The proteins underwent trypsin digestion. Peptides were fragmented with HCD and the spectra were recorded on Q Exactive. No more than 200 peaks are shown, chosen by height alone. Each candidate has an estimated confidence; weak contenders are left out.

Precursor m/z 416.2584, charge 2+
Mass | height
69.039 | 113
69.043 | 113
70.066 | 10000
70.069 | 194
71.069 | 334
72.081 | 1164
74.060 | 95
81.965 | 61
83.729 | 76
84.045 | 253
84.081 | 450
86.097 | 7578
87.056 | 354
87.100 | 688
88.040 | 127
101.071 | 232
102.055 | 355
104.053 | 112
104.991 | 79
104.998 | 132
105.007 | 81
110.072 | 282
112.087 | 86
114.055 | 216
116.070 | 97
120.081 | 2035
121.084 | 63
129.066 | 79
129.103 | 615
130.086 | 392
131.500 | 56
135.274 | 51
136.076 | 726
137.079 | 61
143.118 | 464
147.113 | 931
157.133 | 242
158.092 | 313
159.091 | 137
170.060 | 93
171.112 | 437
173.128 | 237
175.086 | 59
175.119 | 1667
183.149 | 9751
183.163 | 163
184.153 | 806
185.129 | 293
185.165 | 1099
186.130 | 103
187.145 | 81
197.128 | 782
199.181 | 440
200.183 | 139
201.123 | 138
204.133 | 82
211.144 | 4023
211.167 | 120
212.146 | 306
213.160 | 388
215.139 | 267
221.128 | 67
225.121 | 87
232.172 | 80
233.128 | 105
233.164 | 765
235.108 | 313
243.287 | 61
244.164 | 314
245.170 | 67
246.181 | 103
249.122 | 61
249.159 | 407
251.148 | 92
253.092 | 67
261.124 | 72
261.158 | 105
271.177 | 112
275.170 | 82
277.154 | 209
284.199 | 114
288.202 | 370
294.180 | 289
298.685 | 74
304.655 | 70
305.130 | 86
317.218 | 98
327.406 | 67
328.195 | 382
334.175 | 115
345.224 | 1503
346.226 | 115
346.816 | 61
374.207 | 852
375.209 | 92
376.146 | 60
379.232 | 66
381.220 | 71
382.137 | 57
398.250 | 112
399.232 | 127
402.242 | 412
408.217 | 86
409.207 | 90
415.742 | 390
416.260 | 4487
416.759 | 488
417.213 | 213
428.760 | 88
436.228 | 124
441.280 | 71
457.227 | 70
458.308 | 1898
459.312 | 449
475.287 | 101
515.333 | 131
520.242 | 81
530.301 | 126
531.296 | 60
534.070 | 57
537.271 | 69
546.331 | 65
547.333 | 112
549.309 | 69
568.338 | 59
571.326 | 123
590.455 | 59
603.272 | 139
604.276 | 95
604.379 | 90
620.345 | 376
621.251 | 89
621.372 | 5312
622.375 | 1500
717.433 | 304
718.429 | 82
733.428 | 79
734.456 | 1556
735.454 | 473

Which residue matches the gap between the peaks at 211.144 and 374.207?
gap=163.063; residue=tyrosine (Y); residue mass=163.063

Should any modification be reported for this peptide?
No modifications to list.

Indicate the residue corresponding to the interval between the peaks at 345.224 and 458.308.
Taking the difference yields 113.084, in agreement with leucine or isoleucine (L/I), residue mass 113.084.

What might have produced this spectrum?
PLYIGLR
ID confidence: 0.99
Close rivals: none

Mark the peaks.
70.066: immonium P | 71.069: immonium P isotope | 86.097: immonium L/I | 87.100: immonium L/I isotope | 112.087: immonium R-NH3 | 136.076: immonium Y | 137.079: immonium Y isotope | 143.118: internal IG-CO | 158.092: y1-NH3 | 171.112: internal IG | 175.119: y1 | 183.149: a2 | 184.153: a2 isotope | 211.144: b2 | 212.146: b2 isotope | 249.159: internal LY-CO | 271.177: y2-NH3 | 277.154: internal LY | 284.199: internal IGL | 288.202: y2 | 328.195: y3-NH3 | 334.175: internal YIG | 345.224: y3 | 346.226: y3 isotope | 374.207: b3 | 375.209: b3 isotope | 416.260: p++ | 416.759: p++ isotope | 441.280: y4-NH3 | 458.308: y4 | 459.312: y4 isotope | 621.372: y5 | 622.375: y5 isotope | 717.433: y6-NH3 | 734.456: y6 | 735.454: y6 isotope

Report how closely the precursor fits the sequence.
The calculated value is m/z 416.2580, and the resulting error is +1.0 ppm.